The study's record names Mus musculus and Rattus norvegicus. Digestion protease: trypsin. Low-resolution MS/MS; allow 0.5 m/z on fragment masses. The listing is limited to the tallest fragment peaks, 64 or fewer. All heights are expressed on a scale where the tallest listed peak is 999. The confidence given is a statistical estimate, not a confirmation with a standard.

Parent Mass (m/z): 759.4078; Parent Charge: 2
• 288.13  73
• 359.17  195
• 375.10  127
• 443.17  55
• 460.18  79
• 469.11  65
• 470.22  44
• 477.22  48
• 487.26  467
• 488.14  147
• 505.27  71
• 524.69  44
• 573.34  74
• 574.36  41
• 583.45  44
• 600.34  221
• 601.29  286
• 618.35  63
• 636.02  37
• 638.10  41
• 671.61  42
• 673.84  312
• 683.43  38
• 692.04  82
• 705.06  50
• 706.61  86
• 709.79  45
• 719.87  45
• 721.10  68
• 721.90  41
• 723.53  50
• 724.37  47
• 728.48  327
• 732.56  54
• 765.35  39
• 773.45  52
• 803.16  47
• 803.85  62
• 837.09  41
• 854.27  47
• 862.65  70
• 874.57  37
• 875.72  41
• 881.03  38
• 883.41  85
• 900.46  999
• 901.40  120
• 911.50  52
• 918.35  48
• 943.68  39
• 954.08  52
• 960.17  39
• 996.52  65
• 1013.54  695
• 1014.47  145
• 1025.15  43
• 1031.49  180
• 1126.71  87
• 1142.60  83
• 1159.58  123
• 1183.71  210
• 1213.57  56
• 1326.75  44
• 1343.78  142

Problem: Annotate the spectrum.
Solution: 288.13 [y2] | 359.17 [y3] | 375.10 [b4-NH3] | 477.22 [a5] | 487.26 [y4] | 505.27 [b5] | 600.34 [y5] | 601.29 [b6-NH3] | 618.35 [b6] | 673.84 [y11++] | 728.48 [y6] | 883.41 [y7-NH3] | 900.46 [y7] | 918.35 [b8] | 996.52 [y8-NH3] | 1013.54 [y8] | 1031.49 [b9] | 1126.71 [y9] | 1142.60 [b10-NH3] | 1159.58 [b10] | 1183.71 [y10] | 1213.57 [b11-NH3] | 1326.75 [b12-NH3] | 1343.78 [b12]

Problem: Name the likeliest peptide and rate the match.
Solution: GNYGLLD(cam)QIQALR [90%]

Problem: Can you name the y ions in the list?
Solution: y2, y3, y4, y5, y6, y7, y8, y9, y10 and y11.

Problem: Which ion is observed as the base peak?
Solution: m/z 900.46 is y7: the last 7 residues (DQIQALR), charge 1+.

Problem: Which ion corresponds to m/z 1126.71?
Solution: m/z 1126.71 is identified as y9, representing the last 9 residues (LLDQIQALR), charge 1+.

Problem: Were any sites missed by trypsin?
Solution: Missed sites: 0.